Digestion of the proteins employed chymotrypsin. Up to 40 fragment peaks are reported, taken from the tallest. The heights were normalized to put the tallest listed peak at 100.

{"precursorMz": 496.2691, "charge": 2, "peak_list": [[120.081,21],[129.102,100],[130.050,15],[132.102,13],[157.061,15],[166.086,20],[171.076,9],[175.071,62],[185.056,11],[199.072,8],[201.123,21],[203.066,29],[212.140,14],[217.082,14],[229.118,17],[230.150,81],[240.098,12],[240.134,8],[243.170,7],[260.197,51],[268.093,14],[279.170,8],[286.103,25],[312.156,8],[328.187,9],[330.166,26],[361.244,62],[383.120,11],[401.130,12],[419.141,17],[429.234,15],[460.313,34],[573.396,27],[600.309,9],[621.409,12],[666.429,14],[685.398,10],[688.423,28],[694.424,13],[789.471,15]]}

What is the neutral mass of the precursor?
A neutral mass of 990.524 Da follows from (m/z − 1.00728) × 2.

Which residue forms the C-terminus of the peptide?
Leucine or isoleucine, L/I.

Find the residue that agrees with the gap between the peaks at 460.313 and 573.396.
For a gap of 113.083, the match is leucine or isoleucine (L/I), with residue mass 113.084.

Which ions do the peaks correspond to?
132.102 [y1], 260.197 [y2], 361.244 [y3], 460.313 [y4], 573.396 [y5], 688.423 [y6], 789.471 [y7], 203.066 [b2], 419.141 [b4], 243.170 [y2-NH3], 185.056 [b2-H2O], 286.103 [b3-H2O], 401.130 [b4-H2O], 175.071 [a2], 199.072 [internal TD-H2O], 201.123 [internal VT], 212.140 [internal TK-H2O], 217.082 [internal TD], 229.118 [internal DL], 230.150 [internal TK], 312.156 [internal TDL-H2O], 328.187 [internal DLV], 330.166 [internal TDL], 429.234 [internal TDLV]

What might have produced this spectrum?
DSTDLVTKL
Match probability: 99%

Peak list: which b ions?
b2 and b4.

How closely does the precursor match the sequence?
The theoretical m/z is 496.2689, which gives an error of +0.3 ppm.

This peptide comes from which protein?
T-complex protein 1 subunit alpha (cct-1, P41988), residues 462 to 470.

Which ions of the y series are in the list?
y1, y2, y3, y4, y5, y6 and y7.